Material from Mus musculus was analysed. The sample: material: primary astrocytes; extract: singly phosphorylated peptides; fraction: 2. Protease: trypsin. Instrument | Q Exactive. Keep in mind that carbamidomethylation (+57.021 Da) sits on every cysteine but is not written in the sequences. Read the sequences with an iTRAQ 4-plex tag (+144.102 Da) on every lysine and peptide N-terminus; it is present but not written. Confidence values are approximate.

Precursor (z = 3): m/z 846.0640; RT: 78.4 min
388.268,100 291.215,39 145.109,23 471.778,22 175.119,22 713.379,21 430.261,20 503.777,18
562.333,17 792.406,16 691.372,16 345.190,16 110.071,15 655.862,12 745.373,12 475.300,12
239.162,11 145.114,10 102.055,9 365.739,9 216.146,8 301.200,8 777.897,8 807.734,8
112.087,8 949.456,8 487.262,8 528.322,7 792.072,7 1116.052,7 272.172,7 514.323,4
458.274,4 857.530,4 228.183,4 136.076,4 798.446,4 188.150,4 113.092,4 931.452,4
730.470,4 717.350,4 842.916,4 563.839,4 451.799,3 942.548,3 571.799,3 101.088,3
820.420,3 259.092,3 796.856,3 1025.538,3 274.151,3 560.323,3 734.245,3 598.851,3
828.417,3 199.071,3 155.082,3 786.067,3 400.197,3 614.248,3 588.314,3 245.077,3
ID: AEIKEM[Oxidation]LAS[Phospho]DDEEESSPK
P(correct): 99%
Molecular formula: C94[13C]9H171N23[15N]3O43PS
Explained intensity: 55%
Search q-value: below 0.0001
Protein's organism: Mus musculus
Observed mass: 2535.170 Da
Order not fixed by the main ion series: A8-D11
Assigned peaks:
388.268,100[y_2] 291.215,39[y_1] 145.109,23[intact tag] 471.778,22[?] 175.119,22[?] 713.379,21[?] 430.261,20[b_5++] 503.777,18[b_6++]
562.333,17[y_4] 792.406,16[?] 691.372,16[y_5] 345.190,16[b_2] 110.071,15[?] 655.862,12[?] 745.373,12[b_11-H3PO4++] 475.300,12[y_3]
239.162,11[?] 145.114,10[?] 102.055,9[immonium E] 365.739,9[b_4++] 216.146,8[b_1] 301.200,8[?] 777.897,8[?] 807.734,8[?]
112.087,8[?] 949.456,8[y_7] 487.262,8[?] 528.322,7[?] 792.072,7[?] 1116.052,7[?] 272.172,7[?] 514.323,4[?]
458.274,4[b_3] 857.530,4[?] 228.183,4[?] 136.076,4[?] 798.446,4[?] 188.150,4[a_1] 113.092,4[?] 931.452,4[y_7-H2O]
730.470,4[b_4] 717.350,4[?] 842.916,4[?] 563.839,4[?] 451.799,3[?] 942.548,3[b_6-CH4SO] 571.799,3[?] 101.088,3[?]
820.420,3[y_6] 259.092,3[EE internal] 796.856,3[?] 1025.538,3[?] 274.151,3[?] 560.323,3[b_7++] 734.245,3[?] 598.851,3[?]
828.417,3[?] 199.071,3[?] 155.082,3[?] 786.067,3[?] 400.197,3[?] 614.248,3[?] 588.314,3[?] 245.077,3[DE internal]